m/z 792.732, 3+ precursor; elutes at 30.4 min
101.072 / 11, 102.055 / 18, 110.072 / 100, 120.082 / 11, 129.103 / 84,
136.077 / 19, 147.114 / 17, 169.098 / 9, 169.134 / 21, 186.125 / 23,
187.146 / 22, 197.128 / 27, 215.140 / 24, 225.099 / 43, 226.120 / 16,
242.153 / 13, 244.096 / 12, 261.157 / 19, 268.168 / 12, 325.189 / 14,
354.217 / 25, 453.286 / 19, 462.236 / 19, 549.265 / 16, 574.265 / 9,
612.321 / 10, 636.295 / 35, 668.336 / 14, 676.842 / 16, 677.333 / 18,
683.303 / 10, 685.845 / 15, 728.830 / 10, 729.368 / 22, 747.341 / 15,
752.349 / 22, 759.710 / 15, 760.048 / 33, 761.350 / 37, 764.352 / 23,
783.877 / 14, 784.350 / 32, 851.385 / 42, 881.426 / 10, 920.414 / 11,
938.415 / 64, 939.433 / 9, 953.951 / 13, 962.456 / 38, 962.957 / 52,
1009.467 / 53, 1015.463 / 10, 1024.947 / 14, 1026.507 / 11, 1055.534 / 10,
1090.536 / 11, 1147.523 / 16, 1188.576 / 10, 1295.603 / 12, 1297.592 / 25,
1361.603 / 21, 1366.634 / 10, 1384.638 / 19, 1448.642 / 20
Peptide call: VPAGKPLNSFAFHEQYQNSNK, secure, 99%
Modified residues: none; Chemical formula: C107H158N30O32; Share of listed intensity explained: 45%; Bonds covered: 10 of 20; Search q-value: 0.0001; Source protein: Inorganic pyrophosphatase, mitochondrial (PPA2, P28239); Protein positions: 231-251; Taxon: Saccharomyces cerevisiae; Neutral mass: 2375.174 Da
Explained peaks: immonium Q 101.072 | immonium E 102.055 | immonium H 110.072 | immonium F 120.082 | y1-H2O 129.103 | immonium Y 136.077 | y1 147.114 | a2 169.134 | b2 197.128 | internal PAG 226.120 | y2 261.157 | b3 268.168 | b4 325.189 | internal PAGK 354.217 | b5 453.286 | y4 462.236 | y9 2+ 574.265 | y20 3+ 759.710 | y20 3+ isotope 760.048 | y7 881.426 | y16-NH3 2+ 953.951 | y16 2+ 962.456 | y16 2+ isotope 962.957 | y17 2+ 1026.507 | y19 2+ 1090.536 | y9 1147.523

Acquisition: The biological source of the sample is Saccharomyces cerevisiae. Enzymatic digestion was performed using trypsin. These are HCD spectra.